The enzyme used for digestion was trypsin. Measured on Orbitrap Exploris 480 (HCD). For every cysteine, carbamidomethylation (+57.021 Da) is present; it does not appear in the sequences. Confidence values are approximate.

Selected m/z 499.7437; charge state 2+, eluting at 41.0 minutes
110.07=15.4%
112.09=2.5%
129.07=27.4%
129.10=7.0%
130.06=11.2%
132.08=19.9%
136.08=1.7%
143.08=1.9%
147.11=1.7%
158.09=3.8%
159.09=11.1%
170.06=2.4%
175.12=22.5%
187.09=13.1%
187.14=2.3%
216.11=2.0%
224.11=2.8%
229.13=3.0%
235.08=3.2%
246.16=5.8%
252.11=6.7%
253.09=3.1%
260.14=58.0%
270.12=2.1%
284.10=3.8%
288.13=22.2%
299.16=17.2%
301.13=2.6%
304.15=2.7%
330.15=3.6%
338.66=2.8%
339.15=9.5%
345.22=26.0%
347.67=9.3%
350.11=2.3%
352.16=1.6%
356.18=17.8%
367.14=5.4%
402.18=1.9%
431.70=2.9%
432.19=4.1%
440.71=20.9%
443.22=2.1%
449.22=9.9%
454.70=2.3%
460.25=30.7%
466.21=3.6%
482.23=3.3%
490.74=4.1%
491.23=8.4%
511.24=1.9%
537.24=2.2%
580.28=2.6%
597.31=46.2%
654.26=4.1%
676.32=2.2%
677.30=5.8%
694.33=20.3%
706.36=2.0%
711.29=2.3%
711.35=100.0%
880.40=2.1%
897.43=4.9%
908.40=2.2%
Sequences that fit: {"TWNHDVAR": "99%"}
PTMs: none; Theoretical neutral mass: 997.4730 Da; Mass error: -0.1 ppm; Intensity explained: 77%; Backbone bonds with an ion: 7 of 7; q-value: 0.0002; Precursor neutral mass: 997.473 Da; Peptide ends: one end was not made by the enzyme; Stretches of unproven order: none
Labelled peaks:
ion	m/z
y6	711.35
a2	260.14
y5	597.31
y4	460.25
y3	345.22
y1	175.12
b2	288.13
y7-NH3++	440.71
y6-NH3	694.33
y6++	356.18
y5++	299.16
imm. H	110.07
imm. W	159.09
y7++	449.22
y6-NH3++	347.67
p-NH3++	491.23
int NH	252.11
y2	246.16
int NHD	367.14
y7	897.43
p-H2O++	490.74
b5	654.26
y1-NH3	158.09
int NHDV	466.21
int HD	253.09
y2-NH3	229.13
int NH-CO	224.11
int WN	301.13
y5-NH3	580.28
imm. R-NH3	112.09
y7-NH3	880.40
b4++	270.12
y4-NH3	443.22
b3	402.18
int HDV	352.16